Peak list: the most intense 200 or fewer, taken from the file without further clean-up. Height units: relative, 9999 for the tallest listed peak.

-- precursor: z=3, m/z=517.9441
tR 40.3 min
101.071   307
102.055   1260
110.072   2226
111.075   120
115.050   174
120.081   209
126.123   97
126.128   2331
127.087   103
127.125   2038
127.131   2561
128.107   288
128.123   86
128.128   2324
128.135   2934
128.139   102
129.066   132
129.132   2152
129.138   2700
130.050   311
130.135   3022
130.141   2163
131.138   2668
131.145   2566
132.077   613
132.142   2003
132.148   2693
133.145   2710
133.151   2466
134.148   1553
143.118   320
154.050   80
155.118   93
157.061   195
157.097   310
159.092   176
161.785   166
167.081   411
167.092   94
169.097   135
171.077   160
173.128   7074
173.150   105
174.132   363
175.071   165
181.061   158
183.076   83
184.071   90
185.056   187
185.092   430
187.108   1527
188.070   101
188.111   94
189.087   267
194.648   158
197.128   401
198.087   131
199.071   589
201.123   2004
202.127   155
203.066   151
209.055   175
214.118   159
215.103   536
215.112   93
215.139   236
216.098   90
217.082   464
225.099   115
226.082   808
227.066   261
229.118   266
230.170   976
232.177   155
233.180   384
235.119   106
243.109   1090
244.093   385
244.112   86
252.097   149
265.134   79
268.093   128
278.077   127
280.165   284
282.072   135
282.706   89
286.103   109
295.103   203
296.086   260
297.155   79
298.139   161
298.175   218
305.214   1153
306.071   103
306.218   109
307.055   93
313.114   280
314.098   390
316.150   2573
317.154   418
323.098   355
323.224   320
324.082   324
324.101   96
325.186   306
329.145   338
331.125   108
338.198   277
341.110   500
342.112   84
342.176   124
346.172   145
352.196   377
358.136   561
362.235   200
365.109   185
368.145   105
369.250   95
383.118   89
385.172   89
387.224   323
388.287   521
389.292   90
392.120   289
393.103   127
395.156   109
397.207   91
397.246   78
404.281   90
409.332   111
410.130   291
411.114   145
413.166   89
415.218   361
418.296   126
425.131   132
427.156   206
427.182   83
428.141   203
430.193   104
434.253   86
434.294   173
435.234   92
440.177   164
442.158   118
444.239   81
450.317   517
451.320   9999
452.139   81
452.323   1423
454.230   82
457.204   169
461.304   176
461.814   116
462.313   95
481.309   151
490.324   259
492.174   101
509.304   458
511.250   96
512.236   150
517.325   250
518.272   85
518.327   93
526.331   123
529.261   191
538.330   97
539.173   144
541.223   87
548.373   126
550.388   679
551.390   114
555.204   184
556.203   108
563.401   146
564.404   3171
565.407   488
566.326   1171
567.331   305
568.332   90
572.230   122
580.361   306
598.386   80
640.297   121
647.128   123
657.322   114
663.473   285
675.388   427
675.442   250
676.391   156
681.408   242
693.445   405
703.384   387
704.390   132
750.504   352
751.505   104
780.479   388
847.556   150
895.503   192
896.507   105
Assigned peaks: 451.320 [y(1)], 173.128 [a(2)], 564.404 [y(2)], 130.135 [reporter ion], 128.135 [reporter ion], 133.145 [reporter ion], 129.138 [reporter ion], 132.148 [reporter ion], 131.138 [reporter ion], 316.150 [b(3)], 131.145 [reporter ion], 127.131 [reporter ion], 133.151 [reporter ion], 126.128 [reporter ion], 128.128 [reporter ion], 130.141 [reporter ion], 129.132 [reporter ion], 127.125 [reporter ion], 201.123 [b(2)], 132.142 [reporter ion], 134.148 [reporter ion], 187.108 [int(DV-CO)], 452.323 [y(1)+i], 102.055 [Imm-E], 305.214 [cleaved tag], 243.109 [int(NQ)], 199.071 [int(SE-H2O)], 358.136 [int(NQD)], 215.103 [int(DV)], 565.407 [y(2)+i], 217.082 [int(SE)], 317.154 [b(3)+i], 693.445 [y(3)], 780.479 [y(4)], 244.093 [int(QD)], 174.132 [a(2)+i], 415.218 [b(4)], 329.145 [int(DVN)], 387.224 [a(4)], 101.071 [Imm-Q], 313.114 [int(QDS-H2O)], 189.087 [int(SE-CO)], 229.118 [int(LD)], 675.442 [y(3)-H2O], 895.503 [y(5)], 529.261 [b(5)], 185.056 [int(DS-H2O)], 434.294 [y(1)-NH3], 457.204 [int(DVNQ)], 175.071 [int(DS-CO)], 298.139 [b(3)-H2O], 214.118 [int(VN)], 202.127 [b(2)+i], 203.066 [int(DS)], 512.236 [b(5)-NH3], 342.176 [int(VNQ)], 640.297 [b(6)-NH3], 657.322 [b(6)], 306.218 [cleaved tag+i], 331.125 [int(QDS)], 896.507 [y(5)+i], 128.139 [reporter ion], 126.123 [reporter ion], 511.250 [b(5)-H2O], 188.111 [int(DV-CO)+i], 215.112 [int(NQ-CO)], 397.207 [b(4)-H2O], 216.098 [int(QD-CO)], 282.706 [y(2)²⁺], 128.123 [reporter ion], 244.112 [int(NQ)+i]
Plausible peptides:
* SLDVNQDSELK[TMTpro] (very strong)
Mods: a TMTpro tag on K11
Formula: C59[13C]7H111N15[15N]2O25
Calculated monoisotopic mass: 1550.8113 Da
Explained intensity: 73%
Bond coverage: 9 of 10
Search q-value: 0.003
From protein: Protein S100-A13 (S100A13, Q99584)
Residues: 62-72
Taxon: Homo sapiens
Observed mass: 1550.810 Da
Order taken from the database: S1-L2

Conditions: Sample origin: Homo sapiens. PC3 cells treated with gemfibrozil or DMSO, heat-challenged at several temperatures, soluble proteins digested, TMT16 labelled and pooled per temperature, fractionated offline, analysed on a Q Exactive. Sample conditions: strain: PC3; fraction: 17. Protease used: trypsin. The peptide ions were fragmented by HCD; the mass spectrometer was Q Exactive.